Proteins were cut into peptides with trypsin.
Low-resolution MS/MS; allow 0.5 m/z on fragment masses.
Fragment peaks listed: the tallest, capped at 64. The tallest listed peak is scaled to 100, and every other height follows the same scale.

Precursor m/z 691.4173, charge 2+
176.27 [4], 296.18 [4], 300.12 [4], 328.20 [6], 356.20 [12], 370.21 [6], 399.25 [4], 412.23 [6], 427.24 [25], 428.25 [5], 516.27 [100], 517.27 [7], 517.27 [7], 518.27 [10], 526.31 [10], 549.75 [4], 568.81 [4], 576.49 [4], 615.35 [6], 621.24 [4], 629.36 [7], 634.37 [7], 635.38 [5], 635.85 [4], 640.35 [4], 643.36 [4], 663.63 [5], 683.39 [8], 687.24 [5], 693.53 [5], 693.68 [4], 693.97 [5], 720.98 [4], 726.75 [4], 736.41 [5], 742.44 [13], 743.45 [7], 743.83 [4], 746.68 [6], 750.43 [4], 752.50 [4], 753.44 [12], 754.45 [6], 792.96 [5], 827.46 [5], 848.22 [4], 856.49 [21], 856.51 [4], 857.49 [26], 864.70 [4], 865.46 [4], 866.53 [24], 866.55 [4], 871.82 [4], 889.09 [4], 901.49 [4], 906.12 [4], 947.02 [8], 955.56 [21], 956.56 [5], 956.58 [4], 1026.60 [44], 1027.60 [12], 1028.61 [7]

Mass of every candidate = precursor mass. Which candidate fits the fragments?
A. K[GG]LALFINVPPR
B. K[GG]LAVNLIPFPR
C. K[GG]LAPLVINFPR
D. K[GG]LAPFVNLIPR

K[GG]LAVNLIPFPR, choice B. Ion types: b and y; matched: 5 for A, 12 for B, 5 for C and 4 for D.

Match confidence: 0.99
Labelled peaks: 328.20 -> a2, 356.20 -> b2, 399.25 -> a3, 427.24 -> b3, 428.25 -> b3 13C, 516.27 -> y4, 517.27 -> y4 13C, 526.31 -> b4, 629.36 -> y5, 640.35 -> b5, 736.41 -> b6-NH3, 742.44 -> y6, 743.45 -> y6 13C, 753.44 -> b6, 754.45 -> b6 13C, 856.49 -> y7, 866.53 -> b7, 955.56 -> y8, 956.56 -> y8 13C, 1026.60 -> y9, 1027.60 -> y9 13C